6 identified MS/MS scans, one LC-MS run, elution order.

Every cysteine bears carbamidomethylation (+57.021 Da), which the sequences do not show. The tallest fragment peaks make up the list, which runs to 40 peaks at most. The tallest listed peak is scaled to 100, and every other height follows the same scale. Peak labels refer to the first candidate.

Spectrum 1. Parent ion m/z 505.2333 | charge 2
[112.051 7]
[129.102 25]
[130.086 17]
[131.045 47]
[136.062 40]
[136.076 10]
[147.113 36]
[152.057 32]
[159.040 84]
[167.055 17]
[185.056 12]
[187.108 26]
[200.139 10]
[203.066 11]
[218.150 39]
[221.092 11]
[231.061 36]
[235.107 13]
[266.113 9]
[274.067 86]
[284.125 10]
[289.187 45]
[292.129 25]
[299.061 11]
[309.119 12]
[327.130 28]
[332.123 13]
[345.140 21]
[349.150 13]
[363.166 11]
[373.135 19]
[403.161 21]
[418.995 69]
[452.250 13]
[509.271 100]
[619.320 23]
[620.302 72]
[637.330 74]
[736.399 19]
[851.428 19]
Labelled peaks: 129.102 (y1-18), 130.086 (y1-17), 131.045 (a1), 136.076 (immonium Y), 147.113 (y1), 159.040 (b1), 200.139 (y2-18), 218.150 (y2), 221.092 (internal GY), 235.107 (internal YA), 274.067 (b2), 289.187 (y3), 292.129 (internal GYA), 345.140 (a3), 349.150 (internal QGY), 363.166 (internal GYAA), 373.135 (b3), 452.250 (y4), 509.271 (y5), 620.302 (y6-17), 637.330 (y6), 736.399 (y7), 851.428 (y8)
Proposed sequence: [+43.0058]-DDVQGYAAK (near certain, 99%)
Calculated mass: 1008.4512 Da

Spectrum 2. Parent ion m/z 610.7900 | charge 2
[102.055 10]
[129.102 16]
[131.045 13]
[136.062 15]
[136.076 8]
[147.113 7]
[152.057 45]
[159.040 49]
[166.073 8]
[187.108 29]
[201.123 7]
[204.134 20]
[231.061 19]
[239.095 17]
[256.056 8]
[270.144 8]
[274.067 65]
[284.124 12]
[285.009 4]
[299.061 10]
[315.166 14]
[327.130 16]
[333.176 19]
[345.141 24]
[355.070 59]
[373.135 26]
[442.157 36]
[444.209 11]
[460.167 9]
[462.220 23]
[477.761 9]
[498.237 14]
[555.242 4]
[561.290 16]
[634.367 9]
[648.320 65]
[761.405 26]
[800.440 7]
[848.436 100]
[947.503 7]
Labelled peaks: 102.055 (immonium E), 129.102 (y1-18), 131.045 (a1), 147.113 (y1), 159.040 (b1), 187.108 (y2-17), 201.123 (internal SI), 204.134 (y2), 256.056 (b2-18), 274.067 (b2), 315.166 (y3-18), 333.176 (y3), 345.141 (a3), 373.135 (b3), 442.157 (b4-18), 444.209 (y4-18), 460.167 (b4), 462.220 (y4), 555.242 (b5-18), 561.290 (y5), 648.320 (y6), 761.405 (y7), 848.436 (y8), 947.503 (y9)
Proposed sequence: [+43.0058]-DDVSISVEEGK (very likely, 90%)
Calculated mass: 1219.5568 Da

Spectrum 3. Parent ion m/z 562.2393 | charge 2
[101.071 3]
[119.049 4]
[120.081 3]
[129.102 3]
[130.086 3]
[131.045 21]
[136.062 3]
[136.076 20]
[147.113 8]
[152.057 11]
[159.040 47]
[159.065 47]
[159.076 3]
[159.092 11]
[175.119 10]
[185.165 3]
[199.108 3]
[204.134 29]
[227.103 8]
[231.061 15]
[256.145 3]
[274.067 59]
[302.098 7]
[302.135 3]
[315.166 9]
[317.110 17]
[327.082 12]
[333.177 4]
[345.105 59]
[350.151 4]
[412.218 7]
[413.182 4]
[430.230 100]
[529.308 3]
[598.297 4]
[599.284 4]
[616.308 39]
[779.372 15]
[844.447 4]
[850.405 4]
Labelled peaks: 129.102 (y1-18), 130.086 (y1-17), 131.045 (a1), 136.076 (immonium Y), 147.113 (y1), 159.040 (b1), 159.092 (immonium W), 199.108 (internal PE-28), 204.134 (y2), 227.103 (internal PE), 274.067 (b2), 315.166 (y3-18), 317.110 (a3), 333.177 (y3), 345.105 (b3), 350.151 (internal YW), 412.218 (y4-18), 413.182 (internal WPE), 430.230 (y4), 598.297 (y5-18), 599.284 (y5-17), 616.308 (y5), 779.372 (y6), 850.405 (y7)
Proposed sequence: [+43.0058]-DDAYWPEGK (near certain, 99%)
Calculated mass: 1122.4618 Da

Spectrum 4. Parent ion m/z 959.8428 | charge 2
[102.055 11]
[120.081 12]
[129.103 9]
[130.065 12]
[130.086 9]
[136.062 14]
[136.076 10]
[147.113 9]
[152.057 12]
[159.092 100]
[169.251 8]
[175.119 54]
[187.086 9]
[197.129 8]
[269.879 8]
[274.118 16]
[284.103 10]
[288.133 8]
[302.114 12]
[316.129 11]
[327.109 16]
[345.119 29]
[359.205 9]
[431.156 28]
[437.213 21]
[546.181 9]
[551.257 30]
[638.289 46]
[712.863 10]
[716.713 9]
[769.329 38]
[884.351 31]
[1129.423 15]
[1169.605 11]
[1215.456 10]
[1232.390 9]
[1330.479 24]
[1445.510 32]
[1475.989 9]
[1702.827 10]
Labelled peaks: 102.055 (immonium E), 120.081 (immonium F), 159.092 (immonium W), 175.119 (y1), 288.133 (internal WE-28), 316.129 (internal WE), 327.109 (b2-18), 345.119 (b2), 431.156 (internal WED), 437.213 (y3), 546.181 (internal WEDD), 551.257 (y4), 638.289 (y5), 769.329 (y6), 884.351 (y7), 1215.456 (y10), 1330.479 (y11), 1445.510 (y12)
Proposed sequence: [+43.0058]-DWEDDSDEDMSNFDR (near certain, 99%)
Calculated mass: 1917.6595 Da

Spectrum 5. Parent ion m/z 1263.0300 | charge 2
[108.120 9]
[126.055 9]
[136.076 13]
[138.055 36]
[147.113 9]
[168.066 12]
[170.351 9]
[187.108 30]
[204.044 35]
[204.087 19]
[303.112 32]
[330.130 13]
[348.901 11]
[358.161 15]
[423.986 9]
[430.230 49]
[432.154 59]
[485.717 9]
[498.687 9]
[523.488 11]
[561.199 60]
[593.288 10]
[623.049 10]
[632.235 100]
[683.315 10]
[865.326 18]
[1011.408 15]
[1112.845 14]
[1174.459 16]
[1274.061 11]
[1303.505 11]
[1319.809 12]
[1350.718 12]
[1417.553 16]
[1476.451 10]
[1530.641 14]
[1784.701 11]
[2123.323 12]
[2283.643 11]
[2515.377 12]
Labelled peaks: 136.076 (immonium Y), 147.113 (y1), 204.044 (b1), 303.112 (b2), 330.130 (internal EEA), 358.161 (internal VEE), 430.230 (y4), 432.154 (b3), 561.199 (b4), 593.288 (y5), 632.235 (b5), 1011.408 (y9), 1174.459 (y10), 1303.505 (y11), 1417.553 (y12), 1530.641 (y13), 1784.701 (b15-17)
Proposed sequence: [+43.0058]-CVEEAYSLLNEYGDDMYGPEK (near certain, 99%)
Calculated mass: 2524.0410 Da

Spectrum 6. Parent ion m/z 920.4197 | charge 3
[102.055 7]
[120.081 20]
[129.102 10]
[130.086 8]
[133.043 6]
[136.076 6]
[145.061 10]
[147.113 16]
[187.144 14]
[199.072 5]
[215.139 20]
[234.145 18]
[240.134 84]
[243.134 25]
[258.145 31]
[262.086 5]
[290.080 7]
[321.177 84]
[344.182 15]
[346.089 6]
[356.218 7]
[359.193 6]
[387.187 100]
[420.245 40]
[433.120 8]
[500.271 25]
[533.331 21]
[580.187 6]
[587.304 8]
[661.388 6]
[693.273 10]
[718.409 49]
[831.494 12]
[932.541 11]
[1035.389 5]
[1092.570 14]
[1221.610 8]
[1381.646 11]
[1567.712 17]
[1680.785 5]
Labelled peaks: 102.055 (immonium E), 120.081 (immonium F), 129.102 (y1-18), 130.086 (y1-17), 133.043 (immonium C(cam)), 145.061 (b1), 147.113 (y1), 187.144 (internal TL-28), 215.139 (internal TL), 234.145 (y2), 240.134 (b2-18), 243.134 (internal IE), 258.145 (b2), 262.086 (internal CT), 290.080 (internal EC), 321.177 (y3), 346.089 (internal DDD), 356.218 (internal IEL), 359.193 (a3), 387.187 (b3), 420.245 (y4), 433.120 (internal SDDD), 500.271 (b4), 533.331 (y5), 587.304 (b5), 661.388 (y6), 718.409 (y7), 831.494 (y8), 932.541 (y9), 1092.570 (y10), 1221.610 (y11), 1381.646 (y12), 1567.712 (y14), 1680.785 (y15)
Proposed sequence: [+43.0058]-TIELSDDDFLGECECTLGQIVSSK (near certain, 99%)
Calculated mass: 2758.2313 Da

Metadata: Species of origin: Homo sapiens. The sample: method: Q Exactive. The digestion used trypsin. Spectra were acquired by HCD fragmentation.